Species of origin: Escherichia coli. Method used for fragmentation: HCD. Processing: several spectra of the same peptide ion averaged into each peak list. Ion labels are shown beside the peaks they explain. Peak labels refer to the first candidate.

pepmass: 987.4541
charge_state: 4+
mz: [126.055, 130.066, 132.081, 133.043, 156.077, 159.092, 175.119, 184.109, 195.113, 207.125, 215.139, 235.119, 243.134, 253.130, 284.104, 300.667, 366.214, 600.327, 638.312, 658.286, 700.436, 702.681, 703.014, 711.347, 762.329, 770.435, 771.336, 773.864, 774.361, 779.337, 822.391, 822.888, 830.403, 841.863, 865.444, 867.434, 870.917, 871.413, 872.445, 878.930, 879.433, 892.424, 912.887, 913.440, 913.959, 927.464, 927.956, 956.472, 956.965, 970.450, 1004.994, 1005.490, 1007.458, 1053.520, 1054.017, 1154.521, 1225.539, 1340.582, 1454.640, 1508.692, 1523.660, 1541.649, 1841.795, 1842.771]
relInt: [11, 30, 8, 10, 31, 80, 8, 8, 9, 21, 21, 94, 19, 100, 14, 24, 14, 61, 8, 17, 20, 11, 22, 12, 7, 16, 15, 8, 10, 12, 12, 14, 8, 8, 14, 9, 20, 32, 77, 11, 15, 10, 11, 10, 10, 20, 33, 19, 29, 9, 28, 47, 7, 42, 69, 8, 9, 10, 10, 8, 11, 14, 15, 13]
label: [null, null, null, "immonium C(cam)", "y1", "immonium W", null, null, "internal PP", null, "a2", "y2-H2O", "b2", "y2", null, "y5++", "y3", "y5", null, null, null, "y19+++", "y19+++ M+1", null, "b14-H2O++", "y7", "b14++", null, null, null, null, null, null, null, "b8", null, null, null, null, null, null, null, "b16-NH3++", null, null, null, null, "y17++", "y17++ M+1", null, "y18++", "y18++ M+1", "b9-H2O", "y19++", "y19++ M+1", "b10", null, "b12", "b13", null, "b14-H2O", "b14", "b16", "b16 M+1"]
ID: LEGDSLIHC(cam)EADNSWNPPPPTC(cam)ELNGC(cam)LGLPHIPH
Certainty: 0.90
Modifications: carbamidomethylation on C9, carbamidomethylation on C22 and carbamidomethylation on C27; Chemical formula: C170H256N48O55S3; Matched intensity: 64%; Cleavages seen: 14 of 34; Order taken from the database: L1-E2, G3-H8, C9-E10, A11-D12, W15-N16, P19-L28, G29-L30, P31-H32